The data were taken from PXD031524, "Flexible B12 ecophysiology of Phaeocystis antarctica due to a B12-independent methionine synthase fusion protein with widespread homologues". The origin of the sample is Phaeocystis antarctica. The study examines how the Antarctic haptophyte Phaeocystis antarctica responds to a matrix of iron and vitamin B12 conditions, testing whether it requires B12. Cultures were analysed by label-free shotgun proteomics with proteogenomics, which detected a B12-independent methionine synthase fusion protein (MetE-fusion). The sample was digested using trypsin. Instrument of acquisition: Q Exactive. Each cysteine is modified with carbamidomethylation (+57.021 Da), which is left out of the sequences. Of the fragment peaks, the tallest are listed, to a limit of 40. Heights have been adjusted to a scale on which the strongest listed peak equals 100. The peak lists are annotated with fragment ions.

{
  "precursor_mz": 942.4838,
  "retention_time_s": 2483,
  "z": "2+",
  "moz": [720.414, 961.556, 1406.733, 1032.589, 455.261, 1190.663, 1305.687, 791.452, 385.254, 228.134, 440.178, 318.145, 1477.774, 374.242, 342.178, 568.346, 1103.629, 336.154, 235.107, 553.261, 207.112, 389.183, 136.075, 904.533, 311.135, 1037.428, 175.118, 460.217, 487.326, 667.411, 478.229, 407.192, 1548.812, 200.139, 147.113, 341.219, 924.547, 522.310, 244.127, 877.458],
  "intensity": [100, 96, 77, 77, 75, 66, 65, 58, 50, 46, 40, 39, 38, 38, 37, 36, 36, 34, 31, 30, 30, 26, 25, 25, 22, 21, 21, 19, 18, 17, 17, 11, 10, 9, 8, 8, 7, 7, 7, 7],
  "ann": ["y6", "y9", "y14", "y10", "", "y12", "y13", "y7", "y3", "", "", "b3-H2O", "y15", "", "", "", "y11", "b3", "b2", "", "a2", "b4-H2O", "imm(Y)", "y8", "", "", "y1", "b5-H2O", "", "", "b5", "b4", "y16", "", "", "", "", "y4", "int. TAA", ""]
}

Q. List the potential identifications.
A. {"AYTAATDSAAGLAPTHPIR": "very strong"}

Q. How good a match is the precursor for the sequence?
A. Using the theoretical m/z of 942.4841, one obtains an error of -0.4 ppm.

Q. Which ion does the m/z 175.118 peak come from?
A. m/z 175.118 corresponds to y1, i.e. the last residue (R), charge 1+.

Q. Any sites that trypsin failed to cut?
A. There are none.